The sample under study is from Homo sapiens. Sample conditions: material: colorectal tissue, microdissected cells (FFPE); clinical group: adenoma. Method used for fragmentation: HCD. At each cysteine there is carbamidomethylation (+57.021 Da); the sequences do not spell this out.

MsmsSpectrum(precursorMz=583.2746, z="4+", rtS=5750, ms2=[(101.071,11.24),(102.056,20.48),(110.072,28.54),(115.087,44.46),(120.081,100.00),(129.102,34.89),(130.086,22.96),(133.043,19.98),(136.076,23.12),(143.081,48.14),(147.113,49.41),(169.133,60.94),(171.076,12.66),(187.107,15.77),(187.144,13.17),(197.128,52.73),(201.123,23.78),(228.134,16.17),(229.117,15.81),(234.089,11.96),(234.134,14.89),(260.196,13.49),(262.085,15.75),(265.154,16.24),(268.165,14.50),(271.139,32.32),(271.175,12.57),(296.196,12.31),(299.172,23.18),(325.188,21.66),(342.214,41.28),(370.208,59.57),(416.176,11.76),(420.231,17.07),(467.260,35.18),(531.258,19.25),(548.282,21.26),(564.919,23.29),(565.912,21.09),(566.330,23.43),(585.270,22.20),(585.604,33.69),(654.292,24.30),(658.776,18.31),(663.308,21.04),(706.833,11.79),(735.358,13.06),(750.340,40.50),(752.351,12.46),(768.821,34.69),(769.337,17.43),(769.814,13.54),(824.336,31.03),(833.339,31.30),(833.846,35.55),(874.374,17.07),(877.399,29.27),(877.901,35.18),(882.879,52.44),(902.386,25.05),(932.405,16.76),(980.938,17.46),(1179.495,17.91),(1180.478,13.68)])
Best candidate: AAAGVPVVEGYHGEDQSDQCLK
Assignment confidence: 0.99
Chemical formula: C98H152N28O36S
Calculated mass: 2329.0645 Da
Cleavages seen: 15 of 21
Protein: Methylcrotonoyl-CoA carboxylase subunit alpha, mitochondrial (MCCC1, Q96RQ3)
Protein's organism: Homo sapiens
Measured neutral mass: 2329.069 Da
Fragment annotation: 101.071 imm. Q, 102.056 imm. E, 110.072 imm. H, 115.087 a2, 129.102 y1-H2O, 130.086 y1-NH3, 133.043 imm. C(cam), 136.076 imm. Y, 143.081 b2, 147.113 y1, 169.133 int VP-CO, 197.128 int VP, 201.123 int VE-CO, 228.134 int AGV, 229.117 int VE, 260.196 y2, 271.139 b4, 296.196 int VPV, 299.172 int AAGV, 325.188 int AGVP, 342.214 a5, 370.208 b5, 420.231 y3, 467.260 b6, 531.258 y4-NH3, 548.282 y4, 566.330 b7, 654.292 y17+++, 658.776 y11++, 663.308 y5, 750.340 y6, 768.821 y13++, 824.336 y14-H2O++, 833.339 y14++, 833.846 y14++ isotope, 874.374 y15-NH3++, 882.879 y15++, 932.405 y16++, 980.938 y17++, 1179.495 y10